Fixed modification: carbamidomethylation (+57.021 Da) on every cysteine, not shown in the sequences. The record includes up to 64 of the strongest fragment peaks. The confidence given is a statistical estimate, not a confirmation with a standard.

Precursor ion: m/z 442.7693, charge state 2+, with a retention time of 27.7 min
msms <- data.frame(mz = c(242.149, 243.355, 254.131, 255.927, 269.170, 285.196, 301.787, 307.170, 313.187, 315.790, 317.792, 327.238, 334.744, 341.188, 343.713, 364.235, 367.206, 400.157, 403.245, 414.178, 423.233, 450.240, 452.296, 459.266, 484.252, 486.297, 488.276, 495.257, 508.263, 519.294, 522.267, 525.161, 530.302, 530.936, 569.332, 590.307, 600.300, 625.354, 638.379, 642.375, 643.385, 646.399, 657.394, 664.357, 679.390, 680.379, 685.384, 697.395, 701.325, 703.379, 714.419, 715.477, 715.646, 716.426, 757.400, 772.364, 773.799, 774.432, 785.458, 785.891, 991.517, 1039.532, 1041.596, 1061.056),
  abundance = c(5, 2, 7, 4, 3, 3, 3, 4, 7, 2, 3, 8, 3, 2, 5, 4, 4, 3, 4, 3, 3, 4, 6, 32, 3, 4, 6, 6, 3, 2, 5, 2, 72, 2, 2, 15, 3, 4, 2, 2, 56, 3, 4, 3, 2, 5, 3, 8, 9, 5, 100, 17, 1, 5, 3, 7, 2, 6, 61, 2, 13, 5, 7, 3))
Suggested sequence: VAAIAGLNR
Assignment confidence: secure, 99%
Lower-ranked matches: none close
Modified residues: none; Elemental formula: C38H69N13O11; Precursor mass error: +0.1 ppm; Precursor neutral mass: 883.524 Da; Order not fixed by the main ion series: G6-R9
Assignments:
b3 242.149
int AIAG 313.187
y4 459.266
y5 530.302
y6 643.385
y7-NH3 697.395
y7 714.419
y8 785.458

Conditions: Enzyme: trypsin. The data come from timsTOF Pro.